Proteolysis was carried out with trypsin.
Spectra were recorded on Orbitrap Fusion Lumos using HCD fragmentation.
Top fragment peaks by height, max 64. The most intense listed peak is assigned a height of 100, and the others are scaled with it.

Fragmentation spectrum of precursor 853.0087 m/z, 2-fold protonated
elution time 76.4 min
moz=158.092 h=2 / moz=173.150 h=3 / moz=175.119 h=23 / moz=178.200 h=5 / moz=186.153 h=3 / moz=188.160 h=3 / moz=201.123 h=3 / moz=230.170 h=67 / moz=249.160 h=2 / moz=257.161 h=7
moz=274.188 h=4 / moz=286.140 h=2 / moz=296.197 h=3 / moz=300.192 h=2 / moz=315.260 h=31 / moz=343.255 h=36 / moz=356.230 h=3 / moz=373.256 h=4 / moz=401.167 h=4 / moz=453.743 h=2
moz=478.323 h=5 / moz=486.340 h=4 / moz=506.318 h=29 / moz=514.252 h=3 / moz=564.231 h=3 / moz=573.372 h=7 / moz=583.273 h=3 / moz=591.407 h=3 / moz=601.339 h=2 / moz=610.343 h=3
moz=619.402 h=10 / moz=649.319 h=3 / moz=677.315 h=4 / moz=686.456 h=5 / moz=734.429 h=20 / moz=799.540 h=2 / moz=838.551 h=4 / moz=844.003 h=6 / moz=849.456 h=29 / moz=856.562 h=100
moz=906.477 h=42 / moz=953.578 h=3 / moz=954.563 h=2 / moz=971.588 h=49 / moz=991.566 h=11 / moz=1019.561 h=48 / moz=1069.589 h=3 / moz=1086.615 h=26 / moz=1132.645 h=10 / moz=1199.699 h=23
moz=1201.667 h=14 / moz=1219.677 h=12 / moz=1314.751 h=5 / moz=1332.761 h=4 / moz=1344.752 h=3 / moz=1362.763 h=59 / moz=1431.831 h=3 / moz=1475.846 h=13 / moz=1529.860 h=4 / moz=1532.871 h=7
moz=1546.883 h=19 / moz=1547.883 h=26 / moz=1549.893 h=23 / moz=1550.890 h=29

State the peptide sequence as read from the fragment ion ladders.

The precursor ion at m/z 853.0087 carries charge 2+, so its neutral mass is 1704.003 Da.

y ions in order from the C-terminus, measured from water plus a proton (19.018):
y1 175.119: +156.101 = R
y2 274.188: +99.069 = V
y3 373.256: +99.068 = V
y4 486.340: +113.084 = L/I
y5 573.372: +87.032 = S
y6 686.456: +113.084 = L/I
y7 799.540: +113.084 = L/I
y8 856.562: +57.022 = G
y9 971.588: +115.026 = D
y10 1086.615: +115.027 = D
y11 1199.699: +113.084 = L/I
y12 1362.763: +163.064 = Y
The last y ion falls 342.25 short of MH+, which corresponds to L/I with the terminal +229.16

b series read N-terminus first; origin at a proton (1.007):
b1 343.255: +342.248 = L/I with the terminal +229.16
b2 506.318: +163.063 = Y
b3 619.402: +113.084 = L/I
b4 734.429: +115.027 = D
b5 849.456: +115.027 = D
b6 906.477: +57.021 = G
b7 1019.561: +113.084 = L/I
b8 1132.645: +113.084 = L/I
b9 1219.677: +87.032 = S
b10 1332.761: +113.084 = L/I
b11 1431.831: +99.070 = V
Difference between MH+ less water and the last b ion: 255.17 = possibly R + V (order not shown)

The match is the peptide [+229.1629]-IYIDDGLISLVVR. Its calculated mass is 1704.002 Da. The mass differences alone cannot distinguish L from I.

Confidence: secure
Ion assignments: 158.09 y1-NH3+; 175.12 y1+; 201.12 internal IS; 230.17 whole tag; 257.16 y2-NH3+; 274.19 y2+; 286.14 internal DGL; 300.19 internal SLV; 315.26 a1+; 343.26 b1+; 356.23 y3-NH3+; 373.26 y3+; 401.17 internal IDDG; 478.32 a2+; 486.34 y4+; 506.32 b2+; 573.37 y5+; 591.41 a3+; 619.40 b3+; 686.46 y6+; 734.43 b4+; 799.54 y7+; 838.55 y8-H2O+; 844.00 p-H2O++; 849.46 b5+; 856.56 y8+; 906.48 b6+; 953.58 y9-H2O+; 954.56 y9-NH3+; 971.59 y9+; 991.57 a7+; 1019.56 b7+; 1069.59 y10-NH3+; 1086.62 y10+; 1132.65 b8+; 1199.70 y11+; 1201.67 b9-H2O+; 1219.68 b9+; 1314.75 b10-H2O+; 1332.76 b10+; 1344.75 y12-H2O+; 1362.76 y12+; 1431.83 b11+